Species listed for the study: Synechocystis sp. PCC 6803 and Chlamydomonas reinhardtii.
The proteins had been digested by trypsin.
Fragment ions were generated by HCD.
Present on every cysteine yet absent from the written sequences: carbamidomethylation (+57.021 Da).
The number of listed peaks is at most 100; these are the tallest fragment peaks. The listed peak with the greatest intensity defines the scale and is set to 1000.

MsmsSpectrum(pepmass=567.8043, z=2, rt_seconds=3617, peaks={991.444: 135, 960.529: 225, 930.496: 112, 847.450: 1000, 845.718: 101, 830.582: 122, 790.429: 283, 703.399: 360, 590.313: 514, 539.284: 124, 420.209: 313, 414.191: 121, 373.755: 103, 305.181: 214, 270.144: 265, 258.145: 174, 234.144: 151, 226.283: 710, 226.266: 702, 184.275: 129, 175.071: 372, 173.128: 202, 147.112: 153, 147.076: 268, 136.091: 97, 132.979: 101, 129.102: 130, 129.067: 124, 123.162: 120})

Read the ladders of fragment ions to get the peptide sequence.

With a charge of 2+, the precursor at m/z 567.8043 amounts to 1133.594 Da as a neutral molecule.

Starting from water plus a proton (19.018), the y series reads from the C-terminus:
y1 147.112: +128.094 = K
y2 234.144: +87.032 = S
y3 305.181: +71.037 = A
y4 420.209: +115.028 = D
y6 590.313: +170.104 = tentatively A + V, or G + L/I, order unknown
y7 703.399: +113.086 = L/I
y8 790.429: +87.030 = S
y9 847.450: +57.021 = G
y10 960.529: +113.079 = L/I
Gap from the last y ion to MH+: 174.07 = possibly S + S

Together the steps give (174.07 Da)LGSL(170.104 Da)DASK, with each open stretch written as its mass. L = Leu or Ile.

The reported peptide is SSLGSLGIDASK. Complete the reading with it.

The gap of 174.07 is SS, calculated 174.064.
The gap of 170.104 is GI, calculated 170.106.
The whole peptide comes to 1133.593 Da, against 1133.594 measured.

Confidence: firm
Annotated peaks: 147.112 y1, 234.144 y2, 305.181 y3, 420.209 y4, 590.313 y6, 703.399 y7, 790.429 y8, 847.450 y9, 960.529 y10, 175.071 b2, 129.102 y1-H2O, 270.144 b3-H2O, 147.076 a2, 258.145 int SLG